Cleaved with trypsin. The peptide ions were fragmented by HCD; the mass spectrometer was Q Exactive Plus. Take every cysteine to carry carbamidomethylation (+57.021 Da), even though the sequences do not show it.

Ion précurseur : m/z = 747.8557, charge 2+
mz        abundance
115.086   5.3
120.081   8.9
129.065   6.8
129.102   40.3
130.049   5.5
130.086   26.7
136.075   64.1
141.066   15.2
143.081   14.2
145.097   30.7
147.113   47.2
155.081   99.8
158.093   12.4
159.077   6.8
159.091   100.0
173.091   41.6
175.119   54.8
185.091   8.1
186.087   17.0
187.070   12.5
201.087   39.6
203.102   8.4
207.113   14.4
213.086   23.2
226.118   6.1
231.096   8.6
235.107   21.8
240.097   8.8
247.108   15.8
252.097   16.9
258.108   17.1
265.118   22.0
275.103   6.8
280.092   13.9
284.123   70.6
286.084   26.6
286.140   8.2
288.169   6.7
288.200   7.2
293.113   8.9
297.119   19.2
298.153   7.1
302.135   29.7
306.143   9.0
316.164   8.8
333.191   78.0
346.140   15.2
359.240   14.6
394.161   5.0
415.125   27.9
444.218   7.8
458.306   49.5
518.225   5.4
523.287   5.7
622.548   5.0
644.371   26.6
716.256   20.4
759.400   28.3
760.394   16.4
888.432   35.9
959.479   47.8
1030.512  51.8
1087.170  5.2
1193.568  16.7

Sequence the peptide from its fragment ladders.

In neutral form, the 2+ precursor at m/z 747.8557 has a mass of 1493.697 Da.

y series, C-terminal residue first, counted from water plus a proton (19.018):
y1 175.119: +156.101 = R
y2 288.200: +113.081 = L/I
y3 359.240: +71.040 = A
y4 458.306: +99.066 = V
y ion 644.371: +186.065 = a gap that may be W, or A + D, or E + G (this step gives no order)
y ion 759.400: +115.029 = D
y ion 888.432: +129.032 = E
y ion 959.479: +71.047 = A
y ion 1030.512: +71.033 = A
y ion 1193.568: +163.056 = Y
What is left from the last y ion to MH+: 301.14 = unidentified residues

b ions, from the N-terminus, starting at a proton (1.007):
b2 173.091: +172.084 = a gap that may be A + T (this step gives no order)
b3 302.135: +129.044 = E

Result: [172.084 Da]EYAAED[186.065 Da]VALR, incomplete where a mass is shown. I and L are not distinguished.

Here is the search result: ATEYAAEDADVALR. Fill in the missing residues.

172.084 = AT (calculated 172.085)
186.065 = AD (calculated 186.064)
Its calculated mass is 1493.700 Da, and the precursor gives 1493.697.

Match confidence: confident
Ions assigned: b2-H2O (155.081); b3-H2O (284.123); Imm-Y (136.075); y1 (175.119); y10 (1030.512); y4 (458.306); y9 (959.479); b2 (173.091); internal AE (201.087); y8 (888.432); a2 (145.097); b3 (302.135); y7 (759.400); y6 (644.371); internal TE-H2O (213.086); internal EY-CO (265.118); internal YA (235.107); y11 (1193.568); y3 (359.240); internal YA-CO (207.113); internal AA (143.081); internal DA (187.070); y1-NH3 (158.093); internal YAA (306.143); internal EY (293.113); internal TE (231.096); internal TE-CO (203.102); internal ADV (286.140); y2 (288.200); internal DA-CO (159.077); internal EY-H2O (275.103); b5-H2O (518.225); internal AA-CO (115.086); internal TEY (394.161)